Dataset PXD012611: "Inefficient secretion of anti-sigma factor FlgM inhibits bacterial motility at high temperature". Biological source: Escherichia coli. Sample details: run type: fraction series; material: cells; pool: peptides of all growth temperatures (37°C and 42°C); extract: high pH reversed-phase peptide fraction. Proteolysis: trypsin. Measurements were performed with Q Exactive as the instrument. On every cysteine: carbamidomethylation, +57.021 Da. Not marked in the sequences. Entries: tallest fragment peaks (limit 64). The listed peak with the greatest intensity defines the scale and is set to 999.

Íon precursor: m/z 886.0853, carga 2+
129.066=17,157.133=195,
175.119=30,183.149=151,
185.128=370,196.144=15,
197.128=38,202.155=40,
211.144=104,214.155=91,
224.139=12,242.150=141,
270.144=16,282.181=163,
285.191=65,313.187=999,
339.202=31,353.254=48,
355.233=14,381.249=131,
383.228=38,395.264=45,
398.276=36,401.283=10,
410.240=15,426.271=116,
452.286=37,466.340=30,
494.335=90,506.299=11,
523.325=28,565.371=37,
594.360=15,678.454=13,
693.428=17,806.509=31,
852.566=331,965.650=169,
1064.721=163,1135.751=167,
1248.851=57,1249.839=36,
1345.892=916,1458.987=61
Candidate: ALQLPIAVLPVAALLLR 0.99
PTMs: none
Theoretical neutral mass: 1770.1495 Da
Precursor mass error: +3.7 ppm
Explained intensity: 94%
Backbone bonds with an ion: 10 of 16
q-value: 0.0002
Protein: PTS system N-acetylglucosamine-specific EIICBA component (nagE, P09323)
Position in protein: 13-29
Measured neutral mass: 1770.156 Da
Marked peaks: {"b3": 313.187, "y13": 1345.892, "b2": 185.128, "y8": 852.566, "a2": 157.133, "y9": 965.650, "y11": 1135.751, "int. PIA": 282.181, "y10": 1064.721, "int. LP-28": 183.149, "int. LQ": 242.150, "int. PIAV": 381.249, "b4": 426.271, "int. LP": 211.144, "int. LQ-28": 214.155, "int. PIAVL": 494.335, "a3": 285.191, "y14": 1458.987, "y12": 1248.851, "int. LPIA": 395.264, "int. PV": 197.128, "int. PVAALL": 565.371, "int. LQLP": 452.286, "a4": 398.276, "int. QLP": 339.202, "b8": 806.509, "y1": 175.119, "b5": 523.325, "int. LQL": 355.233, "b5-17": 506.299, "y3": 401.283}